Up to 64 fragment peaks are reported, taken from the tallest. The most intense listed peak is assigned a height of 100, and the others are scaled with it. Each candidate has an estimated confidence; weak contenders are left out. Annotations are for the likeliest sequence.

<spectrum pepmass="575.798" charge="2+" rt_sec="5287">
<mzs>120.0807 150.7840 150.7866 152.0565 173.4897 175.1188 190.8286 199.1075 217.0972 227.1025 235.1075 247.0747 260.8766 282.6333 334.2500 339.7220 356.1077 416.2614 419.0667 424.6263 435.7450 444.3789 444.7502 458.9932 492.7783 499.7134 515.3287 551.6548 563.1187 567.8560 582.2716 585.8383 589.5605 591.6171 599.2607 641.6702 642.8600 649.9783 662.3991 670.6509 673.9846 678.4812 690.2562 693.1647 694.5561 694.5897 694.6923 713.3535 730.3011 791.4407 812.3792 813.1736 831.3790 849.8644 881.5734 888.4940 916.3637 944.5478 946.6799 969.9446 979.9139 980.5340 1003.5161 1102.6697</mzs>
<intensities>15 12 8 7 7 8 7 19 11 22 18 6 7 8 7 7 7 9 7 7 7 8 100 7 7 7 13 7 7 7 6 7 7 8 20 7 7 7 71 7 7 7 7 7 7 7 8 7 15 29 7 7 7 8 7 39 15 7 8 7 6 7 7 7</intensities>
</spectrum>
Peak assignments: 175.1188 [y1], 416.2614 [y3], 515.3287 [y4], 662.3991 [y5], 791.4407 [y6], 888.4940 [y7], 444.7502 [y7^2+], 1003.5161 [y8], 435.7450 [y7-H2O^2+], 235.1075 [a2], 199.1075 [int PE-CO], 227.1025 [int PE], 120.0807 [imm. F]
Sequence: FDPEFVQLR [confident, 99%]
PTMs: none; Elemental formula: C54H79N13O15; Matched intensity: 47%; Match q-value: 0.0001; Measured neutral mass: 1149.581 Da

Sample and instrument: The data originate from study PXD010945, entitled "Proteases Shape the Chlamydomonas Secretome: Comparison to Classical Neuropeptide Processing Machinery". Sample: Chlamydomonas reinhardtii. Recorded for this sample: material: soluble secretome of mating gametes; extract: SDS-PAGE gel slice, tryptic digest. The sample was digested using trypsin. The measurements were made on Orbitrap Fusion.